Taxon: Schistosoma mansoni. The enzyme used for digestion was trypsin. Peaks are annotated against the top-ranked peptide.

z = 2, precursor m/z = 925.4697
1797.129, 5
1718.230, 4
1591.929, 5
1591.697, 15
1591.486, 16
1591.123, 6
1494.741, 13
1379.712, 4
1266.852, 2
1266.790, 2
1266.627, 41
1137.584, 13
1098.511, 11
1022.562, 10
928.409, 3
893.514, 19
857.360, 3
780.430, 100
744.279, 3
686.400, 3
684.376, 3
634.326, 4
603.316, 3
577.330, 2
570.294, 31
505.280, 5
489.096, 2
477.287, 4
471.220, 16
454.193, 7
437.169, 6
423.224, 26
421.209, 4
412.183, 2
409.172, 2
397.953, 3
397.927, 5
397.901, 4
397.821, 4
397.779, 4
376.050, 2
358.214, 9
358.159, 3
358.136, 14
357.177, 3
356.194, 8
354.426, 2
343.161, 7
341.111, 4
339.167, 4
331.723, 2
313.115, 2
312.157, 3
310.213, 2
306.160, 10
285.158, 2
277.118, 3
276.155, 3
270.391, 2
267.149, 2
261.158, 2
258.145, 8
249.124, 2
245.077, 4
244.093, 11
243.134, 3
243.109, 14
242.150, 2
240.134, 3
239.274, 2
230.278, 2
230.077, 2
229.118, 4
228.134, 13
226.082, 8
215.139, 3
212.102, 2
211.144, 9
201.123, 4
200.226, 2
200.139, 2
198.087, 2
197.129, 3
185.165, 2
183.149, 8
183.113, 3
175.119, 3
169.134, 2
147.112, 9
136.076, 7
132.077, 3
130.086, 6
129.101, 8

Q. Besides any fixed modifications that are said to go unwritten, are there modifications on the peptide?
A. No, nothing to report.

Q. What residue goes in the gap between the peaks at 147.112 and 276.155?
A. Observed difference: 129.043. Matching residue: glutamate (E). Residue mass: 129.043.

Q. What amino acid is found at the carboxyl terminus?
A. K, lysine.

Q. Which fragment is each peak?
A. 147.11 = y1 +K | 276.16 = y2 +E | 423.22 = y3 +F | 570.29 = y4 +F | 780.43 = y6 +PL | 893.51 = y7 +L | 1022.56 = y8 +E | 1137.58 = y9 +D | 1266.63 = y10 +E | 1379.71 = y11 +I | 1494.74 = y12 +D | 228.13 = b2 +IN | 356.19 = b3 +Q | 471.22 = b4 +D | 129.10 = y1-H2O | 130.09 = y1-NH3 | 258.15 = y2-H2O | 339.17 = b3-NH3 | 454.19 = b4-NH3 | 200.14 = a2 | 183.15 = int(LP-CO) | 201.12 = int(DI-CO) | 211.14 = int(LP) | 215.14 = int(IE-CO) | 229.12 = int(DI) | 243.11 = int(NQ) | 243.13 = int(IE) | 244.09 = int(QD) | 245.08 = int(ED) | 249.12 = int(FE-CO) | 261.16 = int(LF) | 277.12 = int(FE) | 357.18 = int(QDI) | 358.14 = int(NQD) | 358.16 = int(DIE) | 358.21 = int(PLF) | 505.28 = int(PLFF) | 634.33 = int(PLFFE)

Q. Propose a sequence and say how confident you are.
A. INQDIEDELPLFFEK - high
Looks chimeric with: AGTEAPIVIQNTPVGNLGLAIC(+57.02)YDMR/3 at m/z 925.14, with 175.12 = y1 | 306.16 = y2 | 744.28 = y5 | 857.36 = y6 | 928.41 = y7 | 1098.51 = y9